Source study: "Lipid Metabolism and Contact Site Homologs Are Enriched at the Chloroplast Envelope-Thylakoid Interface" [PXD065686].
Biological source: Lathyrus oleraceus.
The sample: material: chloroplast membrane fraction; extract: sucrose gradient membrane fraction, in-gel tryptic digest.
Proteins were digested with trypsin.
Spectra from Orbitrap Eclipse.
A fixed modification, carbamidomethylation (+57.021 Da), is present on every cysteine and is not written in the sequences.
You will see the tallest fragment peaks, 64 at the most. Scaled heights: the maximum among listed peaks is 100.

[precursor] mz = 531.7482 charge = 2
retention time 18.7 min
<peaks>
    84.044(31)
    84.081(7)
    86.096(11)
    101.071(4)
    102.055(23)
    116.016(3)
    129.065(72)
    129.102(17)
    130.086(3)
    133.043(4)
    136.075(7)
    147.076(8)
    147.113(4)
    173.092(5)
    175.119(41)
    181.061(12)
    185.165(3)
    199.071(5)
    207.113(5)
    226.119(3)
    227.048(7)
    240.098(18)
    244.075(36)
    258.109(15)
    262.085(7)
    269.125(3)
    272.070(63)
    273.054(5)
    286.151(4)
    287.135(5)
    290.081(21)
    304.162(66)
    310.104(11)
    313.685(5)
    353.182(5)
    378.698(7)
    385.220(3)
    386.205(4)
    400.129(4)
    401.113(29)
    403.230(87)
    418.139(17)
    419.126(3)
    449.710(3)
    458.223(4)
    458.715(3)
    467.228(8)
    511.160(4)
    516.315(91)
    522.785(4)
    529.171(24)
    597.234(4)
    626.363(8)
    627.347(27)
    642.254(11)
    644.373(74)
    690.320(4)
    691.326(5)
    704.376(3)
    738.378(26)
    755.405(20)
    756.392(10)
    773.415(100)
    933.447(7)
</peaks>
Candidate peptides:
1. ECEQLVER [0.99]
PTMs: only the fixed ones
Monoisotopic mass: 1061.4812 Da
Error: +0.6 ppm
Share of listed intensity explained: 76%
Bond coverage: 7 of 7
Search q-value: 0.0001
Ion assignments: {"Imm-E-18": 84.044, "Imm-L/I": 86.096, "Imm-Q": 101.071, "a1": 102.055, "Imm-C(cam)": 133.043, "y1": 175.119, "int EQ-18": 240.098, "int EQ": 258.109, "a2": 262.085, "b2-18": 272.070, "y2-18": 286.151, "y2-17": 287.135, "b2": 290.081, "y2": 304.162, "y5-18^2": 313.685, "y6-17^2": 378.698, "y3-18": 385.220, "y3-17": 386.205, "int CEQ-18": 400.129, "b3-18": 401.113, "y3": 403.230, "int CEQ": 418.139, "b3": 419.126, "y7-18^2": 458.223, "y7-17^2": 458.715, "y7^2": 467.228, "y4": 516.315, "b4-18": 529.171, "y5-18": 626.363, "y5-17": 627.347, "b5-18": 642.254, "y5": 644.373, "y6-18": 755.405, "y6-17": 756.392, "y6": 773.415, "y7": 933.447}